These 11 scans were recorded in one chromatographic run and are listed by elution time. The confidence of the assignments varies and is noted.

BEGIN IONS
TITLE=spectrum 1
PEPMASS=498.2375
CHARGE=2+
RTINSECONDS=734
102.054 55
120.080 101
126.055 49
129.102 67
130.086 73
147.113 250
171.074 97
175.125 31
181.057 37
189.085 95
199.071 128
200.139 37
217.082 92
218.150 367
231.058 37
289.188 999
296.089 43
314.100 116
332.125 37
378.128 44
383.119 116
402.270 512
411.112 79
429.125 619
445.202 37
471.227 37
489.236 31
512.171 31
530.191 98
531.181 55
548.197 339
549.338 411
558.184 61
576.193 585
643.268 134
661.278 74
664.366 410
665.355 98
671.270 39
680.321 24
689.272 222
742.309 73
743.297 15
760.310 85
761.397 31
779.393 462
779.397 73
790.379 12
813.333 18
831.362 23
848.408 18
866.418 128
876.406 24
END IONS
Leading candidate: ESDDFIAAK (99%)
Peak assignments:
102.054 → a1
120.080 → imm. F
129.102 → y1-H2O
130.086 → y1-NH3
147.113 → y1
189.085 → a2
199.071 → b2-H2O
200.139 → y2-H2O
217.082 → b2
218.150 → y2
289.188 → y3
314.100 → b3-H2O
378.128 → internal-DDF
402.270 → y4
429.125 → b4-H2O
489.236 → parent-H2O(2+)
549.338 → y5
576.193 → b5-H2O
664.366 → y6
689.272 → b6-H2O
760.310 → b7-H2O
779.393 → y7
831.362 → b8-H2O
848.408 → y8-H2O
866.418 → y8

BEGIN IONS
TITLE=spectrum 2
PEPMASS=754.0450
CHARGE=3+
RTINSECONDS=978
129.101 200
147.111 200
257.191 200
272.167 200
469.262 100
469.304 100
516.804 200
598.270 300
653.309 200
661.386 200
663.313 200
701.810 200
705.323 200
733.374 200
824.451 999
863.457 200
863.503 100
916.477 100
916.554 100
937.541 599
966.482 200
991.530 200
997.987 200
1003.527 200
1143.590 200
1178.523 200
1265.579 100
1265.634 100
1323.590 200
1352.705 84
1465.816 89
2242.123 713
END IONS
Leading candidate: QHYHVMLGGGDQIYADSIKK (90%)
Peak assignments:
129.101 → y1-H2O
147.111 → y1
598.270 → b11(2+)
661.386 → y6
824.451 → y7
916.477 → y17(2+)
937.541 → y8
997.987 → y18(2+)
1178.523 → b11-NH3
1323.590 → b12

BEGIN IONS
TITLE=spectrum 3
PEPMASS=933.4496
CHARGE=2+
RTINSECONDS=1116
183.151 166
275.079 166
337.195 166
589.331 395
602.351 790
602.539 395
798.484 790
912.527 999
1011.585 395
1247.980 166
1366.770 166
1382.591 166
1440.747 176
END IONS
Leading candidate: FYDDENAVNPVPGTVTK (90%)
Peak assignments:
602.351 → y6
798.484 → y8
912.527 → y9
1011.585 → y10
1440.747 → y14

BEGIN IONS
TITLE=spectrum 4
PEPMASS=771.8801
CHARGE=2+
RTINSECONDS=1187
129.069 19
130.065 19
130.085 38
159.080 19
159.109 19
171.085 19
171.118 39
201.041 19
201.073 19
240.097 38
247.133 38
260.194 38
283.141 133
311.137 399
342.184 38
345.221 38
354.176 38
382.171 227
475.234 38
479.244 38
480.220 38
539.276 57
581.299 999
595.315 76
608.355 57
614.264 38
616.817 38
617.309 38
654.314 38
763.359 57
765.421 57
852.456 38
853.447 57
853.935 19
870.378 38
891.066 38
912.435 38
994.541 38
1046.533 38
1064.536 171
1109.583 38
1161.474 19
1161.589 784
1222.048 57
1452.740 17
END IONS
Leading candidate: (pyro)-QAGAAPPDSAVSYVAR (99%)
Peak assignments:
240.097 → b3
283.141 → a4
311.137 → b4
345.221 → y3
354.176 → a5
382.171 → b5
581.299 → y11(2+)
595.315 → y5
616.817 → y12(2+)
765.421 → y7
852.456 → y8
1046.533 → y10-H2O
1064.536 → y10
1161.589 → y11

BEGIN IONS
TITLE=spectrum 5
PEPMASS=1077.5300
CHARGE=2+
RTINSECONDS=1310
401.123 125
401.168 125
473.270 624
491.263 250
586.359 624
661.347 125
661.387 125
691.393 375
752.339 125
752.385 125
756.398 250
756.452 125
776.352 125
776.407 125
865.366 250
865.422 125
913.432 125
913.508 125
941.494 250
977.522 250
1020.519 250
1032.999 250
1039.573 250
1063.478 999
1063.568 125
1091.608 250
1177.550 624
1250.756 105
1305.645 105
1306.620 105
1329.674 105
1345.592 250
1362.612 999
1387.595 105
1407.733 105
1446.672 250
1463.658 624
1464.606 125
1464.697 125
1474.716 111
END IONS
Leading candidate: LLYTISTGQNPTGSC(cam)LSADR (90%)
Peak assignments:
473.270 → b4-H2O
586.359 → b5-H2O
691.393 → b6
865.366 → y8
977.522 → b9
1063.478 → y10
1177.550 → y11
1329.674 → b13-NH3
1345.592 → y13-NH3
1362.612 → y13
1463.658 → y14

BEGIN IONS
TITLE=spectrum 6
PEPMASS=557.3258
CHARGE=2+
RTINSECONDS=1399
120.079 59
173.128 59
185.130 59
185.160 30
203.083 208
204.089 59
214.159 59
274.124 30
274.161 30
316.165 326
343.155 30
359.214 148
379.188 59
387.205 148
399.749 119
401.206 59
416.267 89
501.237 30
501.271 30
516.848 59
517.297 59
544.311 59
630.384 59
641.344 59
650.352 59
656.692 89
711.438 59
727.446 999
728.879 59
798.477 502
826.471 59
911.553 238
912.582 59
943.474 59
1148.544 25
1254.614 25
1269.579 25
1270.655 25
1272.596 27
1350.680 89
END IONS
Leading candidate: MAIAPITGALR (99%)
Peak assignments:
203.083 → b2
204.089 → b2 M+1
316.165 → b3
387.205 → b4
399.749 → y8(2+)
416.267 → y4
517.297 → y5
630.384 → y6
727.446 → y7
798.477 → y8
911.553 → y9

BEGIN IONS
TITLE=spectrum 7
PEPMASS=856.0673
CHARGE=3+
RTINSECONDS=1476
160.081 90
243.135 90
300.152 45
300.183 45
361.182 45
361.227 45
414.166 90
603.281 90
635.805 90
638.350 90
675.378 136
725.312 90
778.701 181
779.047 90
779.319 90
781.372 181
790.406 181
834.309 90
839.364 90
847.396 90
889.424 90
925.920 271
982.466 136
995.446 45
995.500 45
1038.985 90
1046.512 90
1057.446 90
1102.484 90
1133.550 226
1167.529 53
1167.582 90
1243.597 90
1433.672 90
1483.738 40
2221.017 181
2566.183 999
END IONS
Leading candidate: MTLEQIC(cam)EKYHDEVDTTQIGR (99%)
Peak assignments:
603.281 → b5
635.805 → y11(2+)
675.378 → y6
778.701 → y19(3+)
790.406 → y7
839.364 → b13(2+)
925.920 → y15(2+)
982.466 → y16(2+)
1102.484 → b18-H2O(2+)
1133.550 → b9
1433.672 → b11
2221.017 → y18
2566.183 → parent

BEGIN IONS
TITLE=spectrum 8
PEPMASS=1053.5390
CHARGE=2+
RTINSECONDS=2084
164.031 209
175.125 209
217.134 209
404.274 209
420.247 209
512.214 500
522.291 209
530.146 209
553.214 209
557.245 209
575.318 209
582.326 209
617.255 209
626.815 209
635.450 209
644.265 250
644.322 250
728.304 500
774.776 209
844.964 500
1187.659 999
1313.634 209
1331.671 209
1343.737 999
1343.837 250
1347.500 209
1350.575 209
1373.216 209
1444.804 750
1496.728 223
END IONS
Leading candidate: QSDSPFTGVLEGLSLNSVQK (90%)
Peak assignments:
575.318 → y5
644.265 → b6-H2O
844.964 → y16(2+)
1187.659 → y11
1313.634 → b13-H2O
1331.671 → b13
1343.737 → y13
1444.804 → y14

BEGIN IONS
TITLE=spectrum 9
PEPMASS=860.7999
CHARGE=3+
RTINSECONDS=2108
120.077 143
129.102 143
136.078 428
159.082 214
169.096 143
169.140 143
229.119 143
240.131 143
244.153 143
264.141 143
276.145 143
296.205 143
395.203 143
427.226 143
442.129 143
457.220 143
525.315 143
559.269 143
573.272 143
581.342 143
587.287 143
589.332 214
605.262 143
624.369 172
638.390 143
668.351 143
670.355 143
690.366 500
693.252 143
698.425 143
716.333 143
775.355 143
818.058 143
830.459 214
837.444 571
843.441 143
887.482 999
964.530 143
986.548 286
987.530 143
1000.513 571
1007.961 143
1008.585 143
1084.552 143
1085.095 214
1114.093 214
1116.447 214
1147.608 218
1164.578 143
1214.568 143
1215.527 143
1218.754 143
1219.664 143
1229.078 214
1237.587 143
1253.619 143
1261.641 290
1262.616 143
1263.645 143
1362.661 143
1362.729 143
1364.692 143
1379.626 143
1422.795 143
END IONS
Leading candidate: ASPVGIQLKNPITNFYFTDVISR (90%)
Peak assignments:
136.078 → imm. Y
589.332 → y5
690.366 → y6
837.444 → y7
964.530 → y16(2+)
987.530 → b18-H2O(2+)
1000.513 → y8
1008.585 → b10
1085.095 → y18(2+)
1261.641 → y10
1362.661 → y11

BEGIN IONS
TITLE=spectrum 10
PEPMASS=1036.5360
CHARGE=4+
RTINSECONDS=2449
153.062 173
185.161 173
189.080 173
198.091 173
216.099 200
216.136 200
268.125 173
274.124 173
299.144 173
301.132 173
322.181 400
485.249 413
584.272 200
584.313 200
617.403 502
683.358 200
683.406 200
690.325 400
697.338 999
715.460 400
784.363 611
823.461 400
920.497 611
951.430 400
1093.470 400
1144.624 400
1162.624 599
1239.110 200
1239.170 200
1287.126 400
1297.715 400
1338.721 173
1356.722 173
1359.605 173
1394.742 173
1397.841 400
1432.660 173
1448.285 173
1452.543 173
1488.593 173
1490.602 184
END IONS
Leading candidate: ELPPPISDLSLPPPPLVIPSNTAIVPTSEDSNASPDYFR (60%)
Peak assignments:
322.181 → y2
485.249 → y3
617.403 → internal-PPPLVI
697.338 → y5
784.363 → y6
951.430 → y8-H2O
1144.624 → b11-H2O
1162.624 → b11
1338.721 → b13-H2O
1356.722 → b13
1488.593 → y13

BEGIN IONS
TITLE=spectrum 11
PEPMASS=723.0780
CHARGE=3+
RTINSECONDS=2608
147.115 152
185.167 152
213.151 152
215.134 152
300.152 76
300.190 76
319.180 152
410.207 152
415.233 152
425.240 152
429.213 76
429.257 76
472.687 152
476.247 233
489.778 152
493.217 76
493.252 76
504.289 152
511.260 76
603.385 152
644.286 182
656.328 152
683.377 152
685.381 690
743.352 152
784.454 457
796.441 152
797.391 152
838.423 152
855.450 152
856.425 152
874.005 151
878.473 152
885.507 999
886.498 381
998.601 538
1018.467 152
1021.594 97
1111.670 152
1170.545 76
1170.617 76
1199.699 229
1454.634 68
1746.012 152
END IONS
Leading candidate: ELQGTDVIISLLTVNPDVLK (90%)
Peak assignments:
147.115 → y1
410.207 → b4-H2O
425.240 → internal-PDVL
511.260 → b5-H2O
644.286 → b6
685.381 → y6
743.352 → b7
784.454 → y7
838.423 → b8-H2O
856.425 → b8
885.507 → y8
998.601 → y9
1111.670 → y10

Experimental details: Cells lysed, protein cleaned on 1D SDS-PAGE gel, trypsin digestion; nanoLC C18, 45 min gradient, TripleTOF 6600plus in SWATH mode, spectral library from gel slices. Sample details: organism: Schwanniomyces etchellsii; strain: CECT 11406; material: yeast cells. Protein digestion was performed with trypsin. Acquired on TripleTOF 6600+.